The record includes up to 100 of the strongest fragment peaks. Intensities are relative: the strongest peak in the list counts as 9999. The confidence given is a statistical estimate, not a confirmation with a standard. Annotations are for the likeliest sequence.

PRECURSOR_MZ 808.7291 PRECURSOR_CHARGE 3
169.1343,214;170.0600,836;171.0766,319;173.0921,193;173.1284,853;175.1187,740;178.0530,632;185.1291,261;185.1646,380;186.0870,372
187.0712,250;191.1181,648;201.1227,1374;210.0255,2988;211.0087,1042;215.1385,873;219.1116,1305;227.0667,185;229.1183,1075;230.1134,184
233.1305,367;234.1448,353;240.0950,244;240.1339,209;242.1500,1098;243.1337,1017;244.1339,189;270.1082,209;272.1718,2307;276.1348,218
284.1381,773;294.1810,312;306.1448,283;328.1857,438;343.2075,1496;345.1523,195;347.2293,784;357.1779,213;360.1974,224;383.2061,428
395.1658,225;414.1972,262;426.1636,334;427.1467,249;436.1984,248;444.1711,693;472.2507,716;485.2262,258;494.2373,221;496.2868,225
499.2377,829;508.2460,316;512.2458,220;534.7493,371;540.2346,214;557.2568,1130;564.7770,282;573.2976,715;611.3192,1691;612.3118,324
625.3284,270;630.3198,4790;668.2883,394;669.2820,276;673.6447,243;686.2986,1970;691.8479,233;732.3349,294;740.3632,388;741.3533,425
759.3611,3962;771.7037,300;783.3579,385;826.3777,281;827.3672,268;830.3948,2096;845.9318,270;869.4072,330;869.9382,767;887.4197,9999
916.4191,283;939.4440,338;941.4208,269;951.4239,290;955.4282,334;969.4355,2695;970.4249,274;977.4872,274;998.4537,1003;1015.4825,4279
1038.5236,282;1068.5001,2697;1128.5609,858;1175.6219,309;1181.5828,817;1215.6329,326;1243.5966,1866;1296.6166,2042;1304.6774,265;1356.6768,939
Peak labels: 175.1187 y1, 272.1718 y2, 343.2075 y3, 472.2507 y4, 573.2976 y5, 630.3198 y6, 759.3611 y7, 830.3948 y8, 887.4197 y9, 1015.4825 y10, 508.2460 y10^2, 1128.5609 y11, 1243.5966 y12, 1356.6768 y13, 869.9382 y16^2, 243.1337 b2, 557.2568 b5, 686.2986 b6, 783.3579 b7, 969.4355 b8, 1068.5001 b9, 1181.5828 b10, 1296.6166 b11, 612.3118 y6-H2O, 741.3533 y7-H2O, 869.4072 y9-H2O, 998.4537 y10-NH3, 499.2377 y10-H2O^2, 540.2346 b5-NH3, 668.2883 b6-H2O, 951.4239 b8-H2O, 215.1385 a2, 186.0870 internal QG, 187.0712 internal GE, 201.1227 internal LD-CO, 229.1183 internal LD, 242.1500 internal LQ, 284.1381 internal PW, 328.1857 internal VLD, 357.1779 internal DLQ, 383.2061 internal PWV, 414.1972 internal DLQG, 444.1711 internal EQGE, 512.2458 internal EPWV, 611.3192 internal PWVLD
Putative peptide: LEQGEEPWVLDLQGAEGTEAPR
Reliability: confident
Mods: none
Molecular formula: C105H162N28O38
Theoretical neutral mass: 2423.1605 Da
Error: +2.1 ppm
Matched intensity: 74%
Bond coverage: 18 of 21
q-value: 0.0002
Protein match: Zinc finger protein 7 (ZNF7, P17097)
Neutral mass: 2423.165 Da

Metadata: The sample was obtained from Homo sapiens. The study asks how the E3 ubiquitin ligase SMURF2 binds, ubiquitinates and regulates the transcriptional corepressor KAP1. FLAG-KAP1 was co-expressed in HEK293T cells with wild-type SMURF2, catalytically inactive SMURF2 (CG) or an empty MYC vector. FLAG-KAP1 complexes were immunoprecipitated and analysed by mass spectrometry to define the KAP1 interactome and its ubiquitination. Sample details: strain: HEK293T; material: cells; genotype: FLAG-KAP1 overexpression. For digestion, trypsin was used. Instrument: Q Exactive; fragmentation: HCD.